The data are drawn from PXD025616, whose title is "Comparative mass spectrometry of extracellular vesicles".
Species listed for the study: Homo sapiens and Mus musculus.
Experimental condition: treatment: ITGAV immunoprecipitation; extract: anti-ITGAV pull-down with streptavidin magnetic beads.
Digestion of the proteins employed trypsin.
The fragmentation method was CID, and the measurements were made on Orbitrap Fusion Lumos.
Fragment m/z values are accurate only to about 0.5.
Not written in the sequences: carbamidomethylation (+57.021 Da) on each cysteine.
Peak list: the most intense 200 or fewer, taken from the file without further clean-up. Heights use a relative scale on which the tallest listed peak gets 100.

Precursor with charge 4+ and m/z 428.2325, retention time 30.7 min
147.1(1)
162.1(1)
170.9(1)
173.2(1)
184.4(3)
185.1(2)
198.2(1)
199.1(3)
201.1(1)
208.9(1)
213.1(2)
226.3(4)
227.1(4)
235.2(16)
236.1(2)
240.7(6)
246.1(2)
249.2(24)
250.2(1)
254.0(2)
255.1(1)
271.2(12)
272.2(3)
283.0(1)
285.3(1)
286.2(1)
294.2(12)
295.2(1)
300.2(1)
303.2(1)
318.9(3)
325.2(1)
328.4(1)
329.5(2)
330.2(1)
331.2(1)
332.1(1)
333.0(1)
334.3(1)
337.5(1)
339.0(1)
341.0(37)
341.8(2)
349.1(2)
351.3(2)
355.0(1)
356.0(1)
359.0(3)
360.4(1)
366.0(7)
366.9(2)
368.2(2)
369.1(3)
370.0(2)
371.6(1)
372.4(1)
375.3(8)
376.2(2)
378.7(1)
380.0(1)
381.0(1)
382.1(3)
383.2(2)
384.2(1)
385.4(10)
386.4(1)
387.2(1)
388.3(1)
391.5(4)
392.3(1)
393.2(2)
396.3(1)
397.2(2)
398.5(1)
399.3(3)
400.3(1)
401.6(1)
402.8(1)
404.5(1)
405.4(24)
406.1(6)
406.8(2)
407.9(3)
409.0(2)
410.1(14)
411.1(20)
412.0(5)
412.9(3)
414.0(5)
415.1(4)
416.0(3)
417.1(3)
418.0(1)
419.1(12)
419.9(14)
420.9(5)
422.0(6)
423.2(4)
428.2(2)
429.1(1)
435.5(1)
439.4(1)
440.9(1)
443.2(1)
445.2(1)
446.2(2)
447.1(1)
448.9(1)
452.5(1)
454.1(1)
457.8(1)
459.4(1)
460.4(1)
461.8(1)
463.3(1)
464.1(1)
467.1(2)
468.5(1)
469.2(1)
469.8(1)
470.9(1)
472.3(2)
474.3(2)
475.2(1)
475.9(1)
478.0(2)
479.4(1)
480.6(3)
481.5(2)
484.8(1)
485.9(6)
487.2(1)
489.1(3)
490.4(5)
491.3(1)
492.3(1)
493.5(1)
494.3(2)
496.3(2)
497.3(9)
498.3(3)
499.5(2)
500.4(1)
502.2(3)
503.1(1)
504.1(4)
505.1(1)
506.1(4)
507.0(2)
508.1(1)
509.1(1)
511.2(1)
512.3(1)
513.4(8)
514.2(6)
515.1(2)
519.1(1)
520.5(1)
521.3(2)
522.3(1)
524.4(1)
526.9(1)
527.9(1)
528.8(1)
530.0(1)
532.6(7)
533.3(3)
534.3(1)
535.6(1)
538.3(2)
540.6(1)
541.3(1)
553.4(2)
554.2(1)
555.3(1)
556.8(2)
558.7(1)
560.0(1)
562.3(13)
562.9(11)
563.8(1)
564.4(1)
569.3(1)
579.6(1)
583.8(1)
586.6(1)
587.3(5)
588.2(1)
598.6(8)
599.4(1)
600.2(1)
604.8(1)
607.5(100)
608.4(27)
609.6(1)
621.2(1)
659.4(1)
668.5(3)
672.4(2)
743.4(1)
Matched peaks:
246.1 → y2 +AR
375.3 → y3 +E
490.4 → y4 +D
587.3 → y5 +P
294.2 → y5^2+
607.5 → y10^2+
405.4 → y10^3+
271.2 → b2 +RN
497.3 → b4 +PE
249.2 → b4^2+
562.3 → b9^2+
598.6 → y10-H2O^2+
376.2 → y3 isotope
491.3 → y4 isotope
498.3 → b4 isotope
588.2 → y5 isotope
Matches:
1. RNPEPLRFLPDEAR - 99%
Modified residues: none | Intensity explained: 33% | Cleavages seen: 6 of 13